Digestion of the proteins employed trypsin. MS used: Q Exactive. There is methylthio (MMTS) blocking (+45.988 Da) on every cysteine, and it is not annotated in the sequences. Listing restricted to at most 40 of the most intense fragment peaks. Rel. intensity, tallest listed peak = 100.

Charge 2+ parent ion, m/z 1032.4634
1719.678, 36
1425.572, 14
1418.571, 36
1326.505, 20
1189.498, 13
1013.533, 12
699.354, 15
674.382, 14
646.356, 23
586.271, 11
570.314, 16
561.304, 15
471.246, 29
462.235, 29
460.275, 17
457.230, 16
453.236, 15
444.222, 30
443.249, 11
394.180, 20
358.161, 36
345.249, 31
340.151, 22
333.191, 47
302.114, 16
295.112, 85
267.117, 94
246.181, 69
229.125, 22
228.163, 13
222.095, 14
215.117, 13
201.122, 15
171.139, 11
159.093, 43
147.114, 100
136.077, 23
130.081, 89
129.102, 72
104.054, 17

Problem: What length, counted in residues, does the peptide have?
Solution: 16 residues in total.

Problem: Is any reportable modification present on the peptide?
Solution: Negative.

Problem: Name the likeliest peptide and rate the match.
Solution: MYVTMDRYENDWDVVK - 99%

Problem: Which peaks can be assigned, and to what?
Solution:
- 104.054: immonium M
- 129.102: y1-H2O+
- 136.077: immonium Y
- 147.114: y1+
- 159.093: immonium W
- 201.122: int. VT
- 246.181: y2+
- 267.117: a2+
- 295.112: b2+
- 302.114: int. DW
- 345.249: y3+
- 394.180: b3+
- 443.249: y4-NH3+
- 460.275: y4+
- 646.356: y5+
- 1189.498: b9+
- 1418.571: b11+
- 1719.678: b13+

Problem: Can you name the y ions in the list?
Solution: y1, y2, y3, y4 and y5.

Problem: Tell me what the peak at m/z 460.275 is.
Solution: That's y4+ at m/z 460.275, in other words the last 4 residues (DVVK), charge 1+.

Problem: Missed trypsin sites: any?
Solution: 1 found, after R7.

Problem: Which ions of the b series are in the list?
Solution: b2, b3, b9, b11 and b13.